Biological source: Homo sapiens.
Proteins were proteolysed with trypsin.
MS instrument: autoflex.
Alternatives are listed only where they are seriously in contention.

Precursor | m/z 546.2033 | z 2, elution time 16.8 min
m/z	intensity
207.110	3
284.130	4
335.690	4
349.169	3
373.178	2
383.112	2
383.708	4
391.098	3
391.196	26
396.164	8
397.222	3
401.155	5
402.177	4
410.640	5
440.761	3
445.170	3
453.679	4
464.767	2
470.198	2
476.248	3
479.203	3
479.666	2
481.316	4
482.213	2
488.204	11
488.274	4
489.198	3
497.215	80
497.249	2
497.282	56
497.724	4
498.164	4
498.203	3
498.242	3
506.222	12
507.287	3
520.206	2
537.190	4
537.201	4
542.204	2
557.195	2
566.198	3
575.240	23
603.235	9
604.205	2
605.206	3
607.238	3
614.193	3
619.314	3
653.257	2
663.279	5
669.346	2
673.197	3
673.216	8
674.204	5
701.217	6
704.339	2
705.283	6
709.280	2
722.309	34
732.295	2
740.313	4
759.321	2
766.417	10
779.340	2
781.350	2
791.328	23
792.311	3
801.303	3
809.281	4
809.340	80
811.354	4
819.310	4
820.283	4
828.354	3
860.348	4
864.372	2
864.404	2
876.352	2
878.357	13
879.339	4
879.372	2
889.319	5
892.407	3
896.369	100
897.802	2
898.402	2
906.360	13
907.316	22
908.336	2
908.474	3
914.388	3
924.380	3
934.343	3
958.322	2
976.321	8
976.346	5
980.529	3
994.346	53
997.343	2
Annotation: 373.178 -> y3-H2O, 391.196 -> y3, 410.640 -> y6^2, 488.204 -> y4-H2O, 489.198 -> y4-NH3, 497.215 -> parent-H3PO4^2, 506.222 -> y4, 537.201 -> parent-H2O^2, 575.240 -> y5-H3PO4, 603.235 -> b6-H3PO4, 673.216 -> y5, 701.217 -> b6, 722.309 -> y6-H3PO4, 809.340 -> y7-H3PO4, 819.310 -> b8-H3PO4, 820.283 -> y6, 896.369 -> y8-H3PO4, 907.316 -> y7, 976.346 -> y8-H2O, 994.346 -> y8
Possible peptides:
1. PSSFS(+79.97)DSER: very high
Molecular formula: C41H63N12O21P
Monoisotopic mass: 1090.3968 Da
Intensity explained: 58%
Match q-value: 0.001
From protein: LEM domain-containing protein 2 (LEMD2, Q8NC56)
Location: 495-503
Measured neutral mass: 1090.392 Da
Stretches of unproven order: S7-R9